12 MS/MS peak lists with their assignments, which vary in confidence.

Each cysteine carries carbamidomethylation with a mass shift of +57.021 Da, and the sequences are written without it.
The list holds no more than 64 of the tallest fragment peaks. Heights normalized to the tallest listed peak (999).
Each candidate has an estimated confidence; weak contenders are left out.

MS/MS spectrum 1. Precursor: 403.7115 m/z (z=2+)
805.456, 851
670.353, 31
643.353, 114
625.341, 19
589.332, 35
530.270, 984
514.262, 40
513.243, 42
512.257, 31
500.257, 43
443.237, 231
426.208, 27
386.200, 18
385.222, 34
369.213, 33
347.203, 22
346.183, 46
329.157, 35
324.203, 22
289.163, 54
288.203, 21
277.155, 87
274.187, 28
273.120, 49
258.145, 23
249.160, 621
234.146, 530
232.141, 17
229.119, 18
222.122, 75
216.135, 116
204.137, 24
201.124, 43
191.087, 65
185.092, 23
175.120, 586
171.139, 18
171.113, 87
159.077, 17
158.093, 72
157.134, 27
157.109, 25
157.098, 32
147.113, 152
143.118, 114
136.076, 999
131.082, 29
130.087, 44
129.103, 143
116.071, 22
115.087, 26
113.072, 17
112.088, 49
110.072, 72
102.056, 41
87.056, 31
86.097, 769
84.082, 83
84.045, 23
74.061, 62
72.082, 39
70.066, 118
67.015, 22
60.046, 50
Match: YISPNGR
Confidence in the match: 98%
Protein: Pyruvate dehydrogenase (Ubiquinone) (poxB, A0ABY3YVT6); Order taken from the database: none
Ions assigned:
805.456, 851 unassigned
670.353, 31 unassigned
643.353, 114 y6
625.341, 19 y6-H2O
589.332, 35 unassigned
530.270, 984 y5
514.262, 40 unassigned
513.243, 42 y5-NH3
512.257, 31 y5-H2O
500.257, 43 unassigned
443.237, 231 y4
426.208, 27 y4-NH3
386.200, 18 unassigned
385.222, 34 unassigned
369.213, 33 unassigned
347.203, 22 unassigned
346.183, 46 y3
329.157, 35 y3-NH3
324.203, 22 unassigned
289.163, 54 unassigned
288.203, 21 unassigned
277.155, 87 b2
274.187, 28 unassigned
273.120, 49 unassigned
258.145, 23 unassigned
249.160, 621 a2
234.146, 530 unassigned
232.141, 17 y2
229.119, 18 unassigned
222.122, 75 y4(2+)
216.135, 116 unassigned
204.137, 24 unassigned
201.124, 43 int IS
191.087, 65 unassigned
185.092, 23 int SP
175.120, 586 y1
171.139, 18 unassigned
171.113, 87 unassigned
159.077, 17 unassigned
158.093, 72 y1-NH3
157.134, 27 unassigned
157.109, 25 y1-H2O
157.098, 32 int SP-CO
147.113, 152 unassigned
143.118, 114 unassigned
136.076, 999 Imm-Y
131.082, 29 unassigned
130.087, 44 unassigned
129.103, 143 unassigned
116.071, 22 unassigned
115.087, 26 unassigned
113.072, 17 unassigned
112.088, 49 Imm-R-NH3
110.072, 72 unassigned
102.056, 41 unassigned
87.056, 31 Imm-N
86.097, 769 Imm-L/I
84.082, 83 unassigned
84.045, 23 unassigned
74.061, 62 unassigned
72.082, 39 unassigned
70.066, 118 Imm-P
67.015, 22 unassigned
60.046, 50 Imm-S

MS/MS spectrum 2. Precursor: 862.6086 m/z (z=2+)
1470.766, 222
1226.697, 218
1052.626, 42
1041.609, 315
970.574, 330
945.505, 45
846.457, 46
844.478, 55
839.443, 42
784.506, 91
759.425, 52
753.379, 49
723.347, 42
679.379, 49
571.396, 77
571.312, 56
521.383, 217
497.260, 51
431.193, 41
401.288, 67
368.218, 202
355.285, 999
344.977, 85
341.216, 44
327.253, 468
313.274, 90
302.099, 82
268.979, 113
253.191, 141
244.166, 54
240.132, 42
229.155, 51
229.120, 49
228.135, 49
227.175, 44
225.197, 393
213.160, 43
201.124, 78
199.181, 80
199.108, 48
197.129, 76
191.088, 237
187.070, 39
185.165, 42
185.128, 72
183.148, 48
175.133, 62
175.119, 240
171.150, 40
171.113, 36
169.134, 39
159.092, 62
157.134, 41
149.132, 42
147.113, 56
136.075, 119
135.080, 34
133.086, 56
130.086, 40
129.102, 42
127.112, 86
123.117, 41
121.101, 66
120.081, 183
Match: unassigned

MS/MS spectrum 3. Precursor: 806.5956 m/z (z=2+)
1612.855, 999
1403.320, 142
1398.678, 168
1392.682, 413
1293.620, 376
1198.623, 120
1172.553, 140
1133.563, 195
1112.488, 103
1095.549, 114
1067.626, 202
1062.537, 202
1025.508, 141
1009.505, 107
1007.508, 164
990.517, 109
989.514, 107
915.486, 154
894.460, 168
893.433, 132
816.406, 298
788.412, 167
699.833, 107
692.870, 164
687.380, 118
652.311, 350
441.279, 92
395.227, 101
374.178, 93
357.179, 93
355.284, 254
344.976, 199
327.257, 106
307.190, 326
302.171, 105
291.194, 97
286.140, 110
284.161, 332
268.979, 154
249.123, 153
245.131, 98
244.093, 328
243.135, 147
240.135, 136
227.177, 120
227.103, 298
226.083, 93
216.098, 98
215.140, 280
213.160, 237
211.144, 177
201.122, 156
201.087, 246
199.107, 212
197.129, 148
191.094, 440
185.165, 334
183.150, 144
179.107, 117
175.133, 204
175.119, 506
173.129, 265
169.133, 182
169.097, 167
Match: no reliable match

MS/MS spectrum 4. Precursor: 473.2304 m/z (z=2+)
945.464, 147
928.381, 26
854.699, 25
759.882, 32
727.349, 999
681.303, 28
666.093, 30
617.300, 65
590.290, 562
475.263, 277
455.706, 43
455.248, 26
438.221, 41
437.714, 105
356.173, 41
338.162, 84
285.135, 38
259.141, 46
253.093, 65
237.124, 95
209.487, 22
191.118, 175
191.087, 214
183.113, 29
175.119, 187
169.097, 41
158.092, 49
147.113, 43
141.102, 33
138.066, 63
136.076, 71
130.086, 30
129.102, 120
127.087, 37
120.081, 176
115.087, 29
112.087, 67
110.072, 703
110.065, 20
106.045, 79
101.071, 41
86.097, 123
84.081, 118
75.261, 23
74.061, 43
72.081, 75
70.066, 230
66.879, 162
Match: AFHDAQTR
Confidence in the match: 90%
Protein: Tetracycline repressor protein class E (tetR9, A0ABY3ZB87); Order taken from the database: A5-T7
Ions assigned:
945.464, 147 unassigned
928.381, 26 unassigned
854.699, 25 unassigned
759.882, 32 unassigned
727.349, 999 y6
681.303, 28 unassigned
666.093, 30 unassigned
617.300, 65 unassigned
590.290, 562 y5
475.263, 277 y4
455.706, 43 unassigned
455.248, 26 unassigned
438.221, 41 unassigned
437.714, 105 y7(2+)
356.173, 41 b3
338.162, 84 b3-H2O
285.135, 38 int FH
259.141, 46 y2-NH3
253.093, 65 int HD
237.124, 95 unassigned
209.487, 22 unassigned
191.118, 175 a2
191.087, 214 unassigned
183.113, 29 unassigned
175.119, 187 y1
169.097, 41 unassigned
158.092, 49 y1-NH3
147.113, 43 unassigned
141.102, 33 unassigned
138.066, 63 unassigned
136.076, 71 unassigned
130.086, 30 unassigned
129.102, 120 unassigned
127.087, 37 unassigned
120.081, 176 Imm-F
115.087, 29 unassigned
112.087, 67 Imm-R-NH3
110.072, 703 Imm-H
110.065, 20 unassigned
106.045, 79 unassigned
101.071, 41 Imm-Q
86.097, 123 unassigned
84.081, 118 unassigned
75.261, 23 unassigned
74.061, 43 Imm-T
72.081, 75 unassigned
70.066, 230 unassigned
66.879, 162 unassigned

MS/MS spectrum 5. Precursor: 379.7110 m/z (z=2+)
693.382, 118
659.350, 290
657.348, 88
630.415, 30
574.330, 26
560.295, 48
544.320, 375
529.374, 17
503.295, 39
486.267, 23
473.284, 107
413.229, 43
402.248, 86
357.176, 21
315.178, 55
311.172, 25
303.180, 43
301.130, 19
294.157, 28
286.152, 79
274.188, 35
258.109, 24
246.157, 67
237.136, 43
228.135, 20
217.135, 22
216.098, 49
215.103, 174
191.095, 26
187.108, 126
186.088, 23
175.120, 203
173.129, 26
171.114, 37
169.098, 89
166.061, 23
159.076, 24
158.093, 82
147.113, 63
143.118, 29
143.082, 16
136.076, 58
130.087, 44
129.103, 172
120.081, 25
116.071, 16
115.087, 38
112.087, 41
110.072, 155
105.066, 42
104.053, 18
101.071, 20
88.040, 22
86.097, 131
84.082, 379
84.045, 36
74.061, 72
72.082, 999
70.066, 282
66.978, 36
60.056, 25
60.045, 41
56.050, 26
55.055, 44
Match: VDAAVQR
Confidence in the match: 95%
Protein: Squalene--hopene cyclase (shc1, A0ABY3YUN0); Order taken from the database: none
Ions assigned:
693.382, 118 unassigned
659.350, 290 y6
657.348, 88 unassigned
630.415, 30 unassigned
574.330, 26 unassigned
560.295, 48 unassigned
544.320, 375 y5
529.374, 17 unassigned
503.295, 39 unassigned
486.267, 23 unassigned
473.284, 107 y4
413.229, 43 unassigned
402.248, 86 y3
357.176, 21 b4
315.178, 55 unassigned
311.172, 25 unassigned
303.180, 43 y2
301.130, 19 unassigned
294.157, 28 unassigned
286.152, 79 y2-NH3
274.188, 35 unassigned
258.109, 24 int DAA
246.157, 67 unassigned
237.136, 43 unassigned
228.135, 20 int VQ
217.135, 22 unassigned
216.098, 49 unassigned
215.103, 174 b2
191.095, 26 unassigned
187.108, 126 a2
186.088, 23 unassigned
175.120, 203 y1
173.129, 26 unassigned
171.114, 37 int AV
169.098, 89 unassigned
166.061, 23 unassigned
159.076, 24 unassigned
158.093, 82 y1-NH3
147.113, 63 unassigned
143.118, 29 int AV-CO
143.082, 16 int AA
136.076, 58 unassigned
130.087, 44 unassigned
129.103, 172 unassigned
120.081, 25 unassigned
116.071, 16 unassigned
115.087, 38 int AA-CO
112.087, 41 Imm-R-NH3
110.072, 155 unassigned
105.066, 42 unassigned
104.053, 18 unassigned
101.071, 20 Imm-Q
88.040, 22 Imm-D
86.097, 131 unassigned
84.082, 379 unassigned
84.045, 36 Imm-Q-NH3
74.061, 72 unassigned
72.082, 999 Imm-V
70.066, 282 unassigned
66.978, 36 unassigned
60.056, 25 unassigned
60.045, 41 unassigned
56.050, 26 unassigned
55.055, 44 unassigned

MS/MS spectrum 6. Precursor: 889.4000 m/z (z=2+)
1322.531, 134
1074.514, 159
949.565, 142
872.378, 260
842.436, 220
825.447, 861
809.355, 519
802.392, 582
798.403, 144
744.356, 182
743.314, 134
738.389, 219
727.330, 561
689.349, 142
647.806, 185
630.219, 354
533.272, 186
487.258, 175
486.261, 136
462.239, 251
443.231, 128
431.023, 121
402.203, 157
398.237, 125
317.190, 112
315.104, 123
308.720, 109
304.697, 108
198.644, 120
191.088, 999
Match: unassigned

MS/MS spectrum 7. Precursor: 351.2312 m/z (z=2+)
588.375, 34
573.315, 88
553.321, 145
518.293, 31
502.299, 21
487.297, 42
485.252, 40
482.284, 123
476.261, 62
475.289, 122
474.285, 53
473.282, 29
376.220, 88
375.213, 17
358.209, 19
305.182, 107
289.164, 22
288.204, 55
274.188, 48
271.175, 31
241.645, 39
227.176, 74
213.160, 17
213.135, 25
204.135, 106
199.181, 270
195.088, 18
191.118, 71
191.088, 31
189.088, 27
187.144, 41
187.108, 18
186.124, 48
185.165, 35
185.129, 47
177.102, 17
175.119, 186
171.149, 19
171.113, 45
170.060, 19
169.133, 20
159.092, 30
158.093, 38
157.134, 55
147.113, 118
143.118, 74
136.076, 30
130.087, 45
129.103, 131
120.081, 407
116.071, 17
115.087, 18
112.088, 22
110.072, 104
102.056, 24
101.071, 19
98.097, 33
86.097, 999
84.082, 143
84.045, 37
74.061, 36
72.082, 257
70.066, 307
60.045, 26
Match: LLVATGK
Confidence in the match: 95%
Protein: Polyketide cyclase / dehydrase and lipid transport (SRIMR7_32495, A0ABY3Z9U3); Order taken from the database: none
Ions assigned:
588.375, 34 y6
573.315, 88 unassigned
553.321, 145 unassigned
518.293, 31 unassigned
502.299, 21 unassigned
487.297, 42 unassigned
485.252, 40 unassigned
482.284, 123 unassigned
476.261, 62 unassigned
475.289, 122 y5
474.285, 53 unassigned
473.282, 29 unassigned
376.220, 88 y4
375.213, 17 unassigned
358.209, 19 y4-H2O
305.182, 107 y3
289.164, 22 unassigned
288.204, 55 unassigned
274.188, 48 unassigned
271.175, 31 unassigned
241.645, 39 unassigned
227.176, 74 b2
213.160, 17 int LV
213.135, 25 unassigned
204.135, 106 y2
199.181, 270 a2
195.088, 18 unassigned
191.118, 71 unassigned
191.088, 31 unassigned
189.088, 27 unassigned
187.144, 41 unassigned
187.108, 18 y2-NH3
186.124, 48 y2-H2O
185.165, 35 int LV-CO
185.129, 47 unassigned
177.102, 17 unassigned
175.119, 186 unassigned
171.149, 19 unassigned
171.113, 45 int VA
170.060, 19 unassigned
169.133, 20 unassigned
159.092, 30 unassigned
158.093, 38 unassigned
157.134, 55 unassigned
147.113, 118 y1
143.118, 74 int VA-CO
136.076, 30 unassigned
130.087, 45 y1-NH3
129.103, 131 y1-H2O
120.081, 407 unassigned
116.071, 17 unassigned
115.087, 18 unassigned
112.088, 22 unassigned
110.072, 104 unassigned
102.056, 24 unassigned
101.071, 19 unassigned
98.097, 33 unassigned
86.097, 999 Imm-L/I
84.082, 143 Imm-K-NH3
84.045, 37 unassigned
74.061, 36 Imm-T
72.082, 257 Imm-V
70.066, 307 unassigned
60.045, 26 unassigned

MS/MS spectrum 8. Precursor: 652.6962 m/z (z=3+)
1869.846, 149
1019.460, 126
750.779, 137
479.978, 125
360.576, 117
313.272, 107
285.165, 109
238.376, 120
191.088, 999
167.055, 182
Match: no reliable match

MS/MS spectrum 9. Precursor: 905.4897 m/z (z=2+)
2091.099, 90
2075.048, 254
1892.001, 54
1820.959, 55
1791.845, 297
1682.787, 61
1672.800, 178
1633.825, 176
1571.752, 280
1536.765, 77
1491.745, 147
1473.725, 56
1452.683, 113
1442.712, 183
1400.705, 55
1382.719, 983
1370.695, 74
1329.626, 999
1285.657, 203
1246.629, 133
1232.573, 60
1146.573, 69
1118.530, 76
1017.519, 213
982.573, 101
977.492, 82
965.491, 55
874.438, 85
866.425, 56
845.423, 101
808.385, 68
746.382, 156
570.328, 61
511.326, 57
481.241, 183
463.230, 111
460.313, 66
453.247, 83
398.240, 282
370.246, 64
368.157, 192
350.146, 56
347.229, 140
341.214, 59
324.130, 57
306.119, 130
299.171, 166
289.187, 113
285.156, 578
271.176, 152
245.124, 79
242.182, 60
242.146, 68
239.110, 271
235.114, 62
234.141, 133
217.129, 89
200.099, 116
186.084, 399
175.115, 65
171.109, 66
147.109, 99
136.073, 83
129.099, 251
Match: AAVVVTGDDPDLALAQVR
Confidence in the match: 50%
Ions assigned:
2091.099, 90 unassigned
2075.048, 254 unassigned
1892.001, 54 unassigned
1820.959, 55 unassigned
1791.845, 297 unassigned
1682.787, 61 unassigned
1672.800, 178 unassigned
1633.825, 176 unassigned
1571.752, 280 unassigned
1536.765, 77 b16
1491.745, 147 unassigned
1473.725, 56 unassigned
1452.683, 113 unassigned
1442.712, 183 unassigned
1400.705, 55 unassigned
1382.719, 983 unassigned
1370.695, 74 y13
1329.626, 999 unassigned
1285.657, 203 unassigned
1246.629, 133 unassigned
1232.573, 60 unassigned
1146.573, 69 unassigned
1118.530, 76 unassigned
1017.519, 213 unassigned
982.573, 101 y9
977.492, 82 unassigned
965.491, 55 unassigned
874.438, 85 unassigned
866.425, 56 unassigned
845.423, 101 unassigned
808.385, 68 unassigned
746.382, 156 unassigned
570.328, 61 unassigned
511.326, 57 unassigned
481.241, 183 unassigned
463.230, 111 unassigned
460.313, 66 unassigned
453.247, 83 unassigned
398.240, 282 unassigned
370.246, 64 unassigned
368.157, 192 unassigned
350.146, 56 unassigned
347.229, 140 unassigned
341.214, 59 b4
324.130, 57 unassigned
306.119, 130 unassigned
299.171, 166 unassigned
289.187, 113 unassigned
285.156, 578 unassigned
271.176, 152 unassigned
245.124, 79 unassigned
242.182, 60 unassigned
242.146, 68 b3
239.110, 271 unassigned
235.114, 62 unassigned
234.141, 133 unassigned
217.129, 89 unassigned
200.099, 116 unassigned
186.084, 399 unassigned
175.115, 65 y1
171.109, 66 unassigned
147.109, 99 unassigned
136.073, 83 unassigned
129.099, 251 unassigned

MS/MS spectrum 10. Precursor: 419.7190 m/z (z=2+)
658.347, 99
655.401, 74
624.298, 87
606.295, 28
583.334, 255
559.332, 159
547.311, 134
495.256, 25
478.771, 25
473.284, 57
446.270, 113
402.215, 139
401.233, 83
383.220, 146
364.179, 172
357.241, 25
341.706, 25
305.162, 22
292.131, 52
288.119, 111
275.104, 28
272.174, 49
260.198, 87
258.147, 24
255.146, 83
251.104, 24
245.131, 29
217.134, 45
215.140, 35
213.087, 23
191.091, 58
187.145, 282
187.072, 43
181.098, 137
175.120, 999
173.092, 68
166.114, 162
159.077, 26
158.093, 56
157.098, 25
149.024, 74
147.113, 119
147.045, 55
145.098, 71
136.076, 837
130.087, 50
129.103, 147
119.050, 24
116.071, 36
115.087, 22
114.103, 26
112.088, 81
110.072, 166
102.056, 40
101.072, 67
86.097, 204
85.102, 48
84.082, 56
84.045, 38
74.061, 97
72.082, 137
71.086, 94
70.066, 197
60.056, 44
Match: unknown

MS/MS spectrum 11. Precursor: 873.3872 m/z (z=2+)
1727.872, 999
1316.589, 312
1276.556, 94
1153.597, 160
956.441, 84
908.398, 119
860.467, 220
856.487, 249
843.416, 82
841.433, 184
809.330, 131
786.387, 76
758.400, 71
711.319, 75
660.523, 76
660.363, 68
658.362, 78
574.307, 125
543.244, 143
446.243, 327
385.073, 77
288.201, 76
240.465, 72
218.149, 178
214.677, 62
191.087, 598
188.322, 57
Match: YENGGYSVM[Oxidation]WPDRR
Confidence in the match: 35%
Ions assigned:
1727.872, 999 unassigned
1316.589, 312 unassigned
1276.556, 94 unassigned
1153.597, 160 unassigned
956.441, 84 unassigned
908.398, 119 unassigned
860.467, 220 unassigned
856.487, 249 unassigned
843.416, 82 unassigned
841.433, 184 unassigned
809.330, 131 unassigned
786.387, 76 unassigned
758.400, 71 unassigned
711.319, 75 unassigned
660.523, 76 unassigned
660.363, 68 unassigned
658.362, 78 unassigned
574.307, 125 unassigned
543.244, 143 unassigned
446.243, 327 y3
385.073, 77 unassigned
288.201, 76 unassigned
240.465, 72 unassigned
218.149, 178 unassigned
214.677, 62 unassigned
191.087, 598 unassigned
188.322, 57 unassigned

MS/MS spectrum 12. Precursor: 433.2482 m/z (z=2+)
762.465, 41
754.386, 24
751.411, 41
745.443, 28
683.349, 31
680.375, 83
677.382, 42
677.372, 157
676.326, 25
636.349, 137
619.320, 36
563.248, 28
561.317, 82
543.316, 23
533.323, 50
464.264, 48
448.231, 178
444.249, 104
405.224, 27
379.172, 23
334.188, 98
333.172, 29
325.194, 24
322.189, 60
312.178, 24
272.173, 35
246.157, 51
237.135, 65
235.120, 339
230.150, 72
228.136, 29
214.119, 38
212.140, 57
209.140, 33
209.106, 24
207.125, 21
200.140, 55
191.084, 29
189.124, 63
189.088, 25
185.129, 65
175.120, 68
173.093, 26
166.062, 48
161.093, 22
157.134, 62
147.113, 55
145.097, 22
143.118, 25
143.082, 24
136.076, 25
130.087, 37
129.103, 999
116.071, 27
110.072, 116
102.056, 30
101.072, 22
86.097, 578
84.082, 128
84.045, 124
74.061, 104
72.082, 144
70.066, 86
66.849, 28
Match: unknown

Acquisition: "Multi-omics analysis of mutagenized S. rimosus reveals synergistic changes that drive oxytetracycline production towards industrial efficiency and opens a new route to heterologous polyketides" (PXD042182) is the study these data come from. The sample was prepared from Streptomyces rimosus subsp. rimosus. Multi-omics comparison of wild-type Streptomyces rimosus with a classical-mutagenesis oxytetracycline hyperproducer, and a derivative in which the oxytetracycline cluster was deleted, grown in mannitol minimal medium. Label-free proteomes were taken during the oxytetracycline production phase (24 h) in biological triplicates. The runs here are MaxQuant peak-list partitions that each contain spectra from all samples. Peptides were produced with trypsin as the protease. MS instrument: Q Exactive HF. Where isotope peaks gave a fragment's charge, it was converted to its singly charged m/z.